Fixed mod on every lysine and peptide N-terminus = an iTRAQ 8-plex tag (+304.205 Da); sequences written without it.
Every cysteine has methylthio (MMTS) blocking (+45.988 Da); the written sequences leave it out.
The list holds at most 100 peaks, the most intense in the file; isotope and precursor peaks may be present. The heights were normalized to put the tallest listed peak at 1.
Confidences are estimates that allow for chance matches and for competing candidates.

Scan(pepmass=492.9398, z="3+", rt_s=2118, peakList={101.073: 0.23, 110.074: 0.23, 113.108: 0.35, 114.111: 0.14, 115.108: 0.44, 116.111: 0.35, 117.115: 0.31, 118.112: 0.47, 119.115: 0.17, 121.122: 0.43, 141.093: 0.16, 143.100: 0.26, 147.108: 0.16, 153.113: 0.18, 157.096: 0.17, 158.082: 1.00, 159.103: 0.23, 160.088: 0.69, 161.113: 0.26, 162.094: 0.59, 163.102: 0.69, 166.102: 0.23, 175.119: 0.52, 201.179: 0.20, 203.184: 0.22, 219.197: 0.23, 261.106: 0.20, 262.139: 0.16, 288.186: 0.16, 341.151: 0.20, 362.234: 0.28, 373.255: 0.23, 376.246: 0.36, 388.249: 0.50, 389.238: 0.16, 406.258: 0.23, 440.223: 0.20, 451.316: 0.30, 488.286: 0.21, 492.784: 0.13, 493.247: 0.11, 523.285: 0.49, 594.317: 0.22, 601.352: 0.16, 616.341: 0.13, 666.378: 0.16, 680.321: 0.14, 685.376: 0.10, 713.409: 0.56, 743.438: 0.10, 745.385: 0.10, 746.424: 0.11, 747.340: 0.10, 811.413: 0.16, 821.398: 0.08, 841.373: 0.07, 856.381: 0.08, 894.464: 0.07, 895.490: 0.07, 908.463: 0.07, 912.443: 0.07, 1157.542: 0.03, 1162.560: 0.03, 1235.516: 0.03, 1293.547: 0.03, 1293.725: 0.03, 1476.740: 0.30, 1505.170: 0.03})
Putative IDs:
  AM[+15.9949]AAVPQDVVR	highly likely, 90%
Elemental formula: C56[13C]7H109N18[15N]O19S; Intensity explained: 31%; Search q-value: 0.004; Protein: BOS complex subunit NCLN (NCLN, Q969V3); Residues the ladder does not order: A4-P6
Labelled peaks: 175.119 (y1); 373.255 (y3); 488.286 (y4); 616.341 (y5); 376.246 (b1); 523.285 (b2); 594.317 (b3); 746.424 (b5-18); 113.108 (reporter ion); 114.111 (reporter ion); 115.108 (reporter ion); 116.111 (reporter ion); 117.115 (reporter ion); 118.112 (reporter ion); 119.115 (reporter ion); 121.122 (reporter ion)

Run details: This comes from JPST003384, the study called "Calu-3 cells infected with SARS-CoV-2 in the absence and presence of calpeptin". Sampled organism(s): Homo sapiens. The study examines how the proteome of the human lung adenocarcinoma cell line Calu-3 changes on SARS-CoV-2 infection. Infection was done with and without calpeptin, a cysteine protease inhibitor that acts on the viral protease Mpro and on host cathepsin L and calpain. Each sample was fractionated, apparently by cation exchange, and the fractions were analysed by LC-MS/MS. Recorded for this sample: strain: Calu-3; material: cells. The enzyme used for digestion was trypsin. Instrument of acquisition: TripleTOF 5600.